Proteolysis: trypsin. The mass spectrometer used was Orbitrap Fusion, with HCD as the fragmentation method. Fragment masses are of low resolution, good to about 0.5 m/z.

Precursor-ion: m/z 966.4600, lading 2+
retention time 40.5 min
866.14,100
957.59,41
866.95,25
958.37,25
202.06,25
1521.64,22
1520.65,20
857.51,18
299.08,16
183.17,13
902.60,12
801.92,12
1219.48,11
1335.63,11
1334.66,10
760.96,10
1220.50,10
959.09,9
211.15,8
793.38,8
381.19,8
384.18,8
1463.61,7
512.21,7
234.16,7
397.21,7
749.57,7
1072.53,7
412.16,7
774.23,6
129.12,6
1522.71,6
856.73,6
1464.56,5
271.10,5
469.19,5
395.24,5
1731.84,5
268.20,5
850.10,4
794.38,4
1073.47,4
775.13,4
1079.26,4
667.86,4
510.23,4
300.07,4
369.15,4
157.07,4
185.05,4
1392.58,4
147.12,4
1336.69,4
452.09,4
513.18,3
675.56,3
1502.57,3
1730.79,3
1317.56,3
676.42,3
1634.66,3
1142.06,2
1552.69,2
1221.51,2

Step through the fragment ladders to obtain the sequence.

The precursor ion at m/z 966.4600 carries charge 2+, so its neutral mass is 1930.905 Da.

Reading the y ions from the C-terminus, with water plus a proton (19.018) as the start:
y1 147.12: +128.10 = K/Q
y2 234.16: +87.04 = S
y3 381.19: +147.03 = F
y4 510.23: +129.04 = E
y6 794.38: +284.15 = maybe F + H, or H + M(+15.99), or K/Q + R; order not shown
y8 1072.53: +278.15 = maybe D + Y, or F + M, or M + M(+15.99); order not shown
y9 1219.48: +146.95 = F
y10 1334.66: +115.18 = D
y11 1463.61: +128.95 = E
y12 1520.65: +57.04 = G
y14 1730.79: +210.14 = maybe L/I + P; order not shown
Spacing between the final y ion and MH+: 201.12 = maybe N + S; order not shown

b series, read from the N-terminus, beginning at a proton (1.007):
b2 202.06: +201.05 = maybe N + S; order not shown
b3 299.08: +97.02 = P
b4 412.16: +113.08 = L/I
b5 469.19: +57.03 = G

Partial sequence: [gap 201.05]PLGEDF[gap 278.15][gap 284.15]EFS(K/Q). L = Leu or Ile.

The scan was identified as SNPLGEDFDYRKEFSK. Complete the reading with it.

201.05: SN, 201.075 by calculation
278.15: DY, 278.090 by calculation
284.15: RK, 284.196 by calculation
Whole peptide: calculated 1930.906 Da, measured 1930.905.

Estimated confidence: firm
Labelled peaks: 866.14 (y14++) | 202.06 (b2) | 1521.64 (y12 iso1) | 1520.65 (y12) | 299.08 (b3) | 1219.48 (y9) | 1335.63 (y10 iso1) | 1334.66 (y10) | 760.96 (y12++) | 1220.50 (y9 iso1) | 381.19 (y3) | 384.18 (a4) | 1463.61 (y11) | 234.16 (y2) | 1072.53 (y8) | 412.16 (b4) | 129.12 (y1-H2O) | 1464.56 (y11 iso1) | 271.10 (a3) | 469.19 (b5) | 395.24 (b4-NH3) | 794.38 (y6) | 1073.47 (y8 iso1) | 667.86 (y10++) | 510.23 (y4) | 185.05 (b2-NH3) | 147.12 (y1) | 452.09 (b5-NH3) | 1502.57 (y12-H2O) | 1730.79 (y14) | 1317.56 (y10-NH3)